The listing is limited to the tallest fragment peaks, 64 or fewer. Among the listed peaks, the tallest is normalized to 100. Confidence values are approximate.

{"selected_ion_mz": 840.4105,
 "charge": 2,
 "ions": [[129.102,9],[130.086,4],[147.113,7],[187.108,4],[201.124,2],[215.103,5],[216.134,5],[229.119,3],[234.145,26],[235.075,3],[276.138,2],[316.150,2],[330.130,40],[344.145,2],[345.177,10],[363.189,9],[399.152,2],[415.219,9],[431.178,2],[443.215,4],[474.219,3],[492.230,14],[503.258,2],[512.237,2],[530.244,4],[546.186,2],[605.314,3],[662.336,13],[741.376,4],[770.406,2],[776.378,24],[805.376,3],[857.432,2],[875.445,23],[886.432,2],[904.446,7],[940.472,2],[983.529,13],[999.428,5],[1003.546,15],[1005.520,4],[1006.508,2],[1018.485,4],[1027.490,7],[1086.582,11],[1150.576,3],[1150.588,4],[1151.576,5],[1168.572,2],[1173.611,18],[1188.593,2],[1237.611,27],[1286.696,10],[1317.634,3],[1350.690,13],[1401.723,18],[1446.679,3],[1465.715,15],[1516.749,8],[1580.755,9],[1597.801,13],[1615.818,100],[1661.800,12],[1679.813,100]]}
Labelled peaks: 147.113: y1, 234.145: y2, 363.189: y3, 492.230: y4, 605.314: y5, 662.336: y6, 776.378: y7, 875.445: y8, 1003.546: y9, 1150.576: y10, 1237.611: y11, 1350.690: y12, 1465.715: y13, 1580.755: y14, 215.103: b2, 330.130: b3, 443.215: b4, 530.244: b5, 805.376: b7, 904.446: b8, 1018.485: b9, 1188.593: b11, 1317.634: b12, 1446.679: b13, 129.102: y1-H2O, 130.086: y1-NH3, 216.134: y2-H2O, 345.177: y3-H2O, 474.219: y4-H2O, 857.432: y8-H2O, 1086.582: y10-CH4SO, 1173.611: y11-CH4SO, 1286.696: y12-CH4SO, 1401.723: y13-CH4SO, 1516.749: y14-CH4SO, 512.237: b5-H2O, 741.376: b7-CH4SO, 886.432: b8-H2O, 187.108: a2, 415.219: a4, 1679.813: precursor, 201.124: int(LS), 229.119: int(DL), 235.075: int(SM[Oxidation]), 276.138: int(M[Oxidation]K), 316.150: int(DLS), 344.145: int(DDL), 431.178: int(DDLS), 1151.576: y10 M+1
Candidate: VDDLSM[Oxidation]KVNGLEESK
Est. probability: 99%
Modifications: oxidation on M6
Chemical formula: C69H118N18O28S
Calculated mass: 1678.8084 Da
Precursor mass error: -1.1 ppm
Bonds covered: 14 of 14
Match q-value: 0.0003
Protein: Uncharacterized protein (NCAV_1579, A0A2K5AT13)
Protein positions: 172-186
Species: Candidatus Nitrosocaldus
Stretches of unproven order: none

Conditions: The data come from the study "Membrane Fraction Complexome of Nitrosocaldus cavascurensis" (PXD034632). This sample is of Candidatus Nitrosocaldus cavascurensis origin. Proteolysis was carried out with trypsin. The instrument used was Q Exactive HF. Processing: isotope clusters collapsed and converted to charge 1; other peaks left as measured.